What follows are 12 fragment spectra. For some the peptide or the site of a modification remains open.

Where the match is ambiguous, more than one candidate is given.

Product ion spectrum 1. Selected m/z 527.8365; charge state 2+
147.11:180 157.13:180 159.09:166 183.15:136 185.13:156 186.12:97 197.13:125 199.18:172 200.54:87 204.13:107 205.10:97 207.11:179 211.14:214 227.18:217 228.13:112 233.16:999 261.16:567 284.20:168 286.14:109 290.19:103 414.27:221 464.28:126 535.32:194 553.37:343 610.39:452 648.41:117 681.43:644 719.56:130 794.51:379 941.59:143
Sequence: IFLAGPPLVK
Confidence in the match: almost certain, 99%
Cleavages seen: 6 of 9
Measured neutral mass: 1053.658 Da
Cleavage: one end was not made by the enzyme
Fragment matches:
147.11 180 y1
157.13 180 internal LA-CO
159.09 166 ?
183.15 136 internal PL-CO
185.13 156 internal LA
186.12 97 ?
197.13 125 ?
199.18 172 ?
200.54 87 ?
204.13 107 ?
205.10 97 ?
207.11 179 ?
211.14 214 internal PL
227.18 217 ?
228.13 112 ?
233.16 999 a2
261.16 567 b2
284.20 168 ?
286.14 109 ?
290.19 103 ?
414.27 221 ?
464.28 126 ?
535.32 194 ?
553.37 343 y5
610.39 452 y6
648.41 117 ?
681.43 644 y7
719.56 130 ?
794.51 379 y8
941.59 143 y9

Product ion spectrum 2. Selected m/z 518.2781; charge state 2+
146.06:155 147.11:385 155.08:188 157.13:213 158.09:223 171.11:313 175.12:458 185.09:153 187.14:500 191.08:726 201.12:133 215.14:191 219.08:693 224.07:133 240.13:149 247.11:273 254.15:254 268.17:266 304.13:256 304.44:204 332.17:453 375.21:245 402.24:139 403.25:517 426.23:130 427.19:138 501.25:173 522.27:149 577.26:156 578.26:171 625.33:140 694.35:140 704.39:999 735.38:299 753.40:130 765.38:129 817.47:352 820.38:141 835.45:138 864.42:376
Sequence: M(+15.99)ALGGGTATLK
Confidence in the match: less likely, 30%
Measured neutral mass: 1034.542 Da
Fragment matches:
146.06 155 ?
147.11 385 y1
155.08 188 b2-CH4SO
157.13 213 ?
158.09 223 ?
171.11 313 ?
175.12 458 ?
185.09 153 ?
187.14 500 ?
191.08 726 a2
201.12 133 ?
215.14 191 ?
219.08 693 b2
224.07 133 ?
240.13 149 ?
247.11 273 ?
254.15 254 ?
268.17 266 b3-CH4SO
304.13 256 ?
304.44 204 ?
332.17 453 b3
375.21 245 ?
402.24 139 ?
403.25 517 ?
426.23 130 ?
427.19 138 ?
501.25 173 ?
522.27 149 ?
577.26 156 ?
578.26 171 ?
625.33 140 ?
694.35 140 ?
704.39 999 y8
735.38 299 ?
753.40 130 ?
765.38 129 ?
817.47 352 y9
820.38 141 ?
835.45 138 ?
864.42 376 ?

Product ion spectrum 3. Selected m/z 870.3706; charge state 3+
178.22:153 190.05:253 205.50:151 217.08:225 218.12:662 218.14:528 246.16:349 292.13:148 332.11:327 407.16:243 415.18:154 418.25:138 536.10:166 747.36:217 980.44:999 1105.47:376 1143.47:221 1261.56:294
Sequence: unknown
Measured neutral mass: 2608.090 Da

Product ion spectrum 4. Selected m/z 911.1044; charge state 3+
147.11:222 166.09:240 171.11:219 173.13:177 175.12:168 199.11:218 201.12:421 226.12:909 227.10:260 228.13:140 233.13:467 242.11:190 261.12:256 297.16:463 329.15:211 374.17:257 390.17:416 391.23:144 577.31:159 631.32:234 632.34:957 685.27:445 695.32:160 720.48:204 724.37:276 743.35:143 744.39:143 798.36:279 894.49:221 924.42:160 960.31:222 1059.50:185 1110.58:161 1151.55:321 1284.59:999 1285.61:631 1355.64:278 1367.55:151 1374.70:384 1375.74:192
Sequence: TPSYSISSTLNPQAPEFILGC[+119.0041]TASK
Confidence in the match: less likely, 35%
Measured neutral mass: 2730.291 Da
Fragment matches:
147.11 222 y1
166.09 240 ?
171.11 219 a2
173.13 177 ?
175.12 168 ?
199.11 218 b2
201.12 421 ?
226.12 909 ?
227.10 260 ?
228.13 140 ?
233.13 467 ?
242.11 190 ?
261.12 256 ?
297.16 463 internal PQA
329.15 211 ?
374.17 257 internal PEF
390.17 416 ?
391.23 144 ?
577.31 159 ?
631.32 234 b6-H2O
632.34 957 ?
685.27 445 y6
695.32 160 ?
720.48 204 ?
724.37 276 ?
743.35 143 ?
744.39 143 ?
798.36 279 y7
894.49 221 ?
924.42 160 b9
960.31 222 ?
1059.50 185 ?
1110.58 161 ?
1151.55 321 b11
1284.59 999 y11
1285.61 631 ?
1355.64 278 y12
1367.55 151 ?
1374.70 384 ?
1375.74 192 ?

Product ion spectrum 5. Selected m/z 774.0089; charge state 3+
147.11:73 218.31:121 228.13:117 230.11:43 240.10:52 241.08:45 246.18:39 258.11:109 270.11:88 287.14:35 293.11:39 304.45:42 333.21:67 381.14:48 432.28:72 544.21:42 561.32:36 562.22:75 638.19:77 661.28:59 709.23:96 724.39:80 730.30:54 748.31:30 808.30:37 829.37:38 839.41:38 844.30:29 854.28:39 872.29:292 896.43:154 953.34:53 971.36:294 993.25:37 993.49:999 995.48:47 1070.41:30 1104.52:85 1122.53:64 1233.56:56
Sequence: DGSC[+119.0041]GVAYVVQEPGDYEVSVK
Confidence in the match: less likely, 35%
Measured neutral mass: 2319.005 Da
Fragment matches:
147.11 73 y1
218.31 121 ?
228.13 117 internal VQ
230.11 43 internal QE-CO
240.10 52 internal QE-H2O
241.08 45 ?
246.18 39 y2
258.11 109 internal QE
270.11 88 internal PGD
287.14 35 ?
293.11 39 internal YE
304.45 42 ?
333.21 67 y3
381.14 48 ?
432.28 72 y4
544.21 42 ?
561.32 36 y5
562.22 75 internal PGDYE
638.19 77 b6
661.28 59 internal PGDYEV
709.23 96 b7
724.39 80 y6
730.30 54 ?
748.31 30 ?
808.30 37 ?
829.37 38 ?
839.41 38 y7
844.30 29 a8
854.28 39 b8-H2O
872.29 292 b8
896.43 154 y8
953.34 53 b9-H2O
971.36 294 b9
993.25 37 ?
993.49 999 y9
995.48 47 ?
1070.41 30 ?
1104.52 85 y10-H2O
1122.53 64 y10
1233.56 56 y11-NH3

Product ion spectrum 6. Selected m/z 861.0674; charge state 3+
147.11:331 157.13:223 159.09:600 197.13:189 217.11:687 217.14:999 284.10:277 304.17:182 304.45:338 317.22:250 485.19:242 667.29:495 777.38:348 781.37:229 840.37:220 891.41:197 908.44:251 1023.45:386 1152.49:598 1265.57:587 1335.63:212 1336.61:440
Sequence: WNTDNTLGTEIAIEDQIC[+119.0041]QGLK
Confidence in the match: about even, 40%
Measured neutral mass: 2580.180 Da
Fragment matches:
147.11 331 y1
157.13 223 ?
159.09 600 immonium W
197.13 189 ?
217.11 687 ?
217.14 999 ?
284.10 277 b2-NH3
304.17 182 ?
304.45 338 ?
317.22 250 y3
485.19 242 ?
667.29 495 y5
777.38 348 ?
781.37 229 y13-NH3²⁺
840.37 220 ?
891.41 197 y7-NH3
908.44 251 y7
1023.45 386 y8
1152.49 598 y9
1265.57 587 y10
1335.63 212 ?
1336.61 440 y11

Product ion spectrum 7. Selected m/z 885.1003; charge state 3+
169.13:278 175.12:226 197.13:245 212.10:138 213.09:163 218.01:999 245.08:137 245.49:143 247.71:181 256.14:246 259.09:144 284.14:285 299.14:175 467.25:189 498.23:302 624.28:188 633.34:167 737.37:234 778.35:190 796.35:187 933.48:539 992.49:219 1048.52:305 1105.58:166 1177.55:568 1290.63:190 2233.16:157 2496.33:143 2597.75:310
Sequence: EEPWVDPNSPVLLEDPVLC[+119.0041]ALAK
Confidence in the match: less likely, 35%
Measured neutral mass: 2652.279 Da
Fragment matches:
169.13 278 ?
175.12 226 ?
197.13 245 ?
212.10 138 ?
213.09 163 ?
218.01 999 ?
245.08 137 ?
245.49 143 ?
247.71 181 ?
256.14 246 ?
259.09 144 b2
284.14 285 ?
299.14 175 internal PNS
467.25 189 y8²⁺
498.23 302 internal PWVD
624.28 188 y5
633.34 167 ?
737.37 234 y6
778.35 190 ?
796.35 187 ?
933.48 539 y8
992.49 219 ?
1048.52 305 y9
1105.58 166 ?
1177.55 568 y10
1290.63 190 y11
2233.16 157 ?
2496.33 143 ?
2597.75 310 ?

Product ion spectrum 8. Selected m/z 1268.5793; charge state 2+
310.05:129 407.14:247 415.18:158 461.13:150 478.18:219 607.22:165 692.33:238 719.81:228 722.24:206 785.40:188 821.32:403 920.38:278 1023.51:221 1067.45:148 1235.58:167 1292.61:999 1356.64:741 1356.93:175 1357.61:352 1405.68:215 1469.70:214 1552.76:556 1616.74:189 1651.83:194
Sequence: C[+119.0041]LAAEDVVFIGPDTHAIQAM[+15.9949]GDK
Confidence in the match: about even, 40%
Measured neutral mass: 2535.144 Da
Fragment matches:
310.05 129 ?
407.14 247 b3
415.18 158 internal AEDV
461.13 150 ?
478.18 219 b4
607.22 165 b5
692.33 238 ?
719.81 228 ?
722.24 206 b6
785.40 188 ?
821.32 403 b7
920.38 278 b8
1023.51 221 ?
1067.45 148 b9
1235.58 167 ?
1292.61 999 y13-CH4SO
1356.64 741 y13
1356.93 175 ?
1357.61 352 ?
1405.68 215 ?
1469.70 214 y14
1552.76 556 y15-CH4SO
1616.74 189 ?
1651.83 194 y16-CH4SO

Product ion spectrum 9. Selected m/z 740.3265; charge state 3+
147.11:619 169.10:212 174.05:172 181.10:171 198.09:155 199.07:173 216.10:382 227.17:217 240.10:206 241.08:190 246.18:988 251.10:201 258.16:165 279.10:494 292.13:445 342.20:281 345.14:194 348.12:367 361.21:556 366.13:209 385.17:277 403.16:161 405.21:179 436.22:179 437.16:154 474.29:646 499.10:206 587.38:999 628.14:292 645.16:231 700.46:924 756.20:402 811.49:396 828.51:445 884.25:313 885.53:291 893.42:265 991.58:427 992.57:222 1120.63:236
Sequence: C[+119.0041]EM[+15.9949]EQQSQEYQILLDVK
Confidence in the match: about even, 40%
Measured neutral mass: 2217.958 Da
Fragment matches:
147.11 619 y1
169.10 212 ?
174.05 172 ?
181.10 171 ?
198.09 155 internal QS-H2O
199.07 173 ?
216.10 382 internal QS
227.17 217 internal IL
240.10 206 ?
241.08 190 ?
246.18 988 y2
251.10 201 ?
258.16 165 ?
279.10 494 ?
292.13 445 internal YQ
342.20 281 internal LLD
345.14 194 internal SQE
348.12 367 ?
361.21 556 y3
366.13 209 ?
385.17 277 ?
403.16 161 ?
405.21 179 ?
436.22 179 ?
437.16 154 ?
474.29 646 y4
499.10 206 b3
587.38 999 y5
628.14 292 b4
645.16 231 ?
700.46 924 y6
756.20 402 b5
811.49 396 y7-NH3
828.51 445 y7
884.25 313 b6
885.53 291 ?
893.42 265 ?
991.58 427 y8
992.57 222 ?
1120.63 236 y9

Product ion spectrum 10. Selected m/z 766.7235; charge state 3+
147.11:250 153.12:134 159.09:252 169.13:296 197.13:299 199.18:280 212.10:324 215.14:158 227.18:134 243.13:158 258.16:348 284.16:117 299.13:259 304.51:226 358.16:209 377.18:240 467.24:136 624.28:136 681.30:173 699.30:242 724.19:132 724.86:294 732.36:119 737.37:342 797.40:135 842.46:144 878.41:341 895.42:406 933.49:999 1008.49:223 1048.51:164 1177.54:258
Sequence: WVDPNSPVLLEDPVLC[+119.0041]ALAK
Confidence in the match: less likely, 35%
Measured neutral mass: 2297.149 Da
Fragment matches:
147.11 250 y1
153.12 134 ?
159.09 252 immonium W
169.13 296 internal PV-CO
197.13 299 internal PV
199.18 280 ?
212.10 324 internal PN
215.14 158 internal LE-CO
227.18 134 ?
243.13 158 internal LE
258.16 348 a2
284.16 117 internal SPV
299.13 259 internal PNS
304.51 226 ?
358.16 209 internal LED
377.18 240 ?
467.24 136 y8²⁺
624.28 136 y5
681.30 173 b6-H2O
699.30 242 b6
724.19 132 ?
724.86 294 ?
732.36 119 ?
737.37 342 y6
797.40 135 ?
842.46 144 ?
878.41 341 b8-NH3
895.42 406 b8
933.49 999 y8
1008.49 223 b9
1048.51 164 y9
1177.54 258 y10

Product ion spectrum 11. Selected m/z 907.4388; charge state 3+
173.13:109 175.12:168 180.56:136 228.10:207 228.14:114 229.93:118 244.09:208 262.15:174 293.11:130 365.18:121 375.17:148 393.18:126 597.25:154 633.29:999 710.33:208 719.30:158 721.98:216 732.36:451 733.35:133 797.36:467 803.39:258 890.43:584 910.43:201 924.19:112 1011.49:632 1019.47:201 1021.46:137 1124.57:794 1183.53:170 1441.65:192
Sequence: GSGM[+15.9949]IAGESSLAYNEIITISLVTC[+119.0041]R
Confidence in the match: less likely, 35%
Measured neutral mass: 2719.295 Da
Fragment matches:
173.13 109 ?
175.12 168 y1
180.56 136 ?
228.10 207 ?
228.14 114 ?
229.93 118 ?
244.09 208 internal NE
262.15 174 ?
293.11 130 ?
365.18 121 ?
375.17 148 ?
393.18 126 ?
597.25 154 y4
633.29 999 ?
710.33 208 y5
719.30 158 b8
721.98 216 ?
732.36 451 y12-NH3²⁺
733.35 133 ?
797.36 467 y6
803.39 258 ?
890.43 584 ?
910.43 201 y7
924.19 112 ?
1011.49 632 y8
1019.47 201 ?
1021.46 137 ?
1124.57 794 y9
1183.53 170 ?
1441.65 192 ?

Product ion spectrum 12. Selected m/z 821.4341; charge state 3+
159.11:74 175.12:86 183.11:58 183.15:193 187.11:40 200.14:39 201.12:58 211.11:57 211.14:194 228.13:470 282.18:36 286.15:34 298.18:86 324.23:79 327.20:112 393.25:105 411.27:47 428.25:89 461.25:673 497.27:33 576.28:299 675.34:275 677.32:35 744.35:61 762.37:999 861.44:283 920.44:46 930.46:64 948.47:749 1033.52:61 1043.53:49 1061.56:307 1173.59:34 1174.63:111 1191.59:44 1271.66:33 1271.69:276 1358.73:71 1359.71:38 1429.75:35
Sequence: LNVTSTW(+3.99)NLASPLLSVSVDGTQR
Confidence in the match: highly likely, 85%
Cleavages seen: 15 of 22
Measured neutral mass: 2461.280 Da
Fragment matches:
159.11 74 internal SV-CO
175.12 86 y1
183.11 58 internal VT-H2O
183.15 193 internal PL-CO
187.11 40 internal SV
200.14 39 a2
201.12 58 internal VT
211.11 57 b2-NH3
211.14 194 internal PL
228.13 470 b2
282.18 36 ?
286.15 34 y2-NH3
298.18 86 internal SPL
324.23 79 internal PLL
327.20 112 b3
393.25 105 ?
411.27 47 ?
428.25 89 b4
461.25 673 y4
497.27 33 b5-H2O
576.28 299 y5
675.34 275 y6
677.32 35 ?
744.35 61 ?
762.37 999 y7
861.44 283 y8
920.44 46 b8
930.46 64 y9-H2O
948.47 749 y9
1033.52 61 b9
1043.53 49 ?
1061.56 307 y10
1173.59 34 b11-H2O
1174.63 111 ?
1191.59 44 ?
1271.66 33 ?
1271.69 276 y12
1358.73 71 y13
1359.71 38 ?
1429.75 35 y14

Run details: The sample was sourced from Homo sapiens. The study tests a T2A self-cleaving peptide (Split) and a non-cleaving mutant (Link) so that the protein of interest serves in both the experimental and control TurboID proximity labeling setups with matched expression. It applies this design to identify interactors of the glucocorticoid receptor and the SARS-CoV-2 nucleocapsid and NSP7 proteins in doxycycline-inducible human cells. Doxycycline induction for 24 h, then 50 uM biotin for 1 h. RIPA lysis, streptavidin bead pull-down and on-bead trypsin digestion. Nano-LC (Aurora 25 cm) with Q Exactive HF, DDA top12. Proteins were proteolysed with trypsin. Measured on Q Exactive HF. Multiply charged fragments may be listed at their singly charged m/z, since the data were charge-deconvoluted.